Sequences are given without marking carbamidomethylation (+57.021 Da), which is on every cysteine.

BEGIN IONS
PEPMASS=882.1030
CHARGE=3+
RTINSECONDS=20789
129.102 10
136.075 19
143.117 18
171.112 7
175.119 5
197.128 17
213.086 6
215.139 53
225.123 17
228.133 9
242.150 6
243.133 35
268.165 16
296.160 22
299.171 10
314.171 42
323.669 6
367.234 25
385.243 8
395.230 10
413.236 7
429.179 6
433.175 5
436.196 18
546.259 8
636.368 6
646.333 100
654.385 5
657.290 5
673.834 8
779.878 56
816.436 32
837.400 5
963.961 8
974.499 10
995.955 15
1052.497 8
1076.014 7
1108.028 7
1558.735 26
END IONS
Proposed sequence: ELAVQLGM[Oxidation]LDPDEKDSAGLPLTCR (0.99)
Chemical formula: C111H186N30O40S2
Precursor error: -0.5 ppm
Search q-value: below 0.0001
Observed mass: 2643.287 Da
Ions assigned:
int AV-CO 143.117
int AV 171.112
y1 175.119
int DP 213.086
a2 215.139
b2-H2O 225.123
int VQ 228.133
int QL 242.150
b2 243.133
int GLP 268.165
b3-H2O 296.160
int AVQ 299.171
b3 314.171
y5²⁺ 323.669
a4 385.243
b4-H2O 395.230
b4 413.236
int GM[Oxidation]LD 433.175
y3 436.196
b6-H2O 636.368
y5 646.333
b6 654.385
y12²⁺ 673.834
y14²⁺ 779.878
y7 816.436
y15²⁺ 837.400
y18-CH4SO²⁺ 963.961
y9 974.499
y18²⁺ 995.955
y19²⁺ 1052.497
y20-NH3²⁺ 1108.028
y14 1558.735

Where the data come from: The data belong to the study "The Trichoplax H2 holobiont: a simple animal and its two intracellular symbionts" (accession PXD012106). The sample comes from Trichoplax sp. H2. Sample conditions: material: whole animals. Peptides were generated by digestion with trypsin. The mass spectrometer used was Q Exactive, with HCD as the fragmentation method.